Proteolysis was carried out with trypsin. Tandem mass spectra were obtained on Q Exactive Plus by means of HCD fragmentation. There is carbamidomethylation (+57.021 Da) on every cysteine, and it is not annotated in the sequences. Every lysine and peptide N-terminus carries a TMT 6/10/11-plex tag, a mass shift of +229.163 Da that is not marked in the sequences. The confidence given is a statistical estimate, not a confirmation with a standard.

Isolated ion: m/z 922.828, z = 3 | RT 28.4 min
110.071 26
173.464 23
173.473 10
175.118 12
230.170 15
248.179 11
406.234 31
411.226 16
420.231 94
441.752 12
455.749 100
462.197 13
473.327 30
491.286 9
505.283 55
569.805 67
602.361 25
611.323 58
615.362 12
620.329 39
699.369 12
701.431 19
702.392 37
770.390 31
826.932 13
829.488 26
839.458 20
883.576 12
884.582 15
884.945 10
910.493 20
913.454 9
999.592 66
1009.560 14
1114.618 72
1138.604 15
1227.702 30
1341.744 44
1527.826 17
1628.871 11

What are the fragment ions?
175.12 → y1
602.36 → y6
701.43 → y7
829.49 → y8
999.59 → y10
1114.62 → y11
1227.70 → y12
1341.74 → y13
1527.83 → y14
1628.87 → y15
615.36 → b5
702.39 → b6
839.46 → b7
420.23 → b7^2
910.49 → b8
455.75 → b8^2
1009.56 → b9
505.28 → b9^2
1138.60 → b10
569.81 → b10^2
620.33 → b11^2
770.39 → b13^2
826.93 → b14^2
411.23 → b7-H2O^2
611.32 → b11-H2O^2
110.07 → imm. H
230.17 → intact tag

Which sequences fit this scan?
1. VTGAGSHAVETWNIDGLQVGSVIAR - confident

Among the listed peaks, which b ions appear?
b5, b6, b7, b8, b9, b10, b11, b13 and b14.

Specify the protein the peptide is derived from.
Parallel beta-helix repeat-containing protein (CTHT_0045440, G0S9D4, Chaetomium thermophilum), residues 174 to 198.

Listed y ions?
y1, y6, y7, y8, y10, y11, y12, y13, y14 and y15.

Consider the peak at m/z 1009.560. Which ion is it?
m/z 1009.560 is identified as b9, representing the first 9 residues (VTGAGSHAV), charge 1+.